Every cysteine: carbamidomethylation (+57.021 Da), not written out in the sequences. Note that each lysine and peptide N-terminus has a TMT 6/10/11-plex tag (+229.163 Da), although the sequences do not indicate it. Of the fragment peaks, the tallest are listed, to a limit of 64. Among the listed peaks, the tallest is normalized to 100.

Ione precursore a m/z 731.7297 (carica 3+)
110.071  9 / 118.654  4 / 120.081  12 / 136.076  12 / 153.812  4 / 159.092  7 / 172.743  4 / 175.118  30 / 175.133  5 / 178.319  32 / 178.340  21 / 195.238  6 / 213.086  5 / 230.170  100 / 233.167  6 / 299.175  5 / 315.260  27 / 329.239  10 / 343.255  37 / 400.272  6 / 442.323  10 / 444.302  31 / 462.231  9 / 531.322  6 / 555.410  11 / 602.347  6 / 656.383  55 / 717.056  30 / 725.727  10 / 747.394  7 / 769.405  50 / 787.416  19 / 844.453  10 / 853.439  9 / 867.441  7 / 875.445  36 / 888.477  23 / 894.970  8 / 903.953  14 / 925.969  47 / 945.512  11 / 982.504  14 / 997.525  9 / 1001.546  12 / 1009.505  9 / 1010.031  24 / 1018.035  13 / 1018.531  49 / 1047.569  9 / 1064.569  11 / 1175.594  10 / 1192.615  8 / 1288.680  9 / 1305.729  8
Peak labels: 175.118 y1, 462.231 y4, 1064.569 y7, 1192.615 y8, 1305.729 y9, 769.405 y11^2, 875.445 y13^2, 925.969 y14^2, 343.255 b1, 444.302 b2, 656.383 b4, 787.416 b5, 888.477 b6, 1001.546 b7, 945.512 b13^2, 1010.031 b14^2, 1175.594 y8-17, 1288.680 y9-17, 315.260 a1, 725.727 prec-18^3, 213.086 int. PD, 230.170 tag ion
Best match: ITPDMTLQNMKGTER
Estimated probability: 99%
Other possibilities: n/a
Modifications: only the fixed ones | Chemical formula: C87[13C]8H163N23[15N]2O29S2 | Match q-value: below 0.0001 | Source protein: E3 SUMO-protein ligase RanBP2 (RANBP2, P49792) | Taxon: Homo sapiens

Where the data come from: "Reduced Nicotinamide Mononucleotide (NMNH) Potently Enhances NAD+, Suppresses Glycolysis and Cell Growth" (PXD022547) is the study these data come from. The sample material stems from Homo sapiens. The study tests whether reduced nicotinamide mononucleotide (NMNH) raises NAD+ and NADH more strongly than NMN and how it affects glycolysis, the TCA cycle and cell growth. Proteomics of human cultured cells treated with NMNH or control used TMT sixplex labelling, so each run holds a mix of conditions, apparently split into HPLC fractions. The sample: material: cultured cells. Proteins were proteolysed with trypsin. Instrument and fragmentation method: Orbitrap Fusion Lumos, HCD.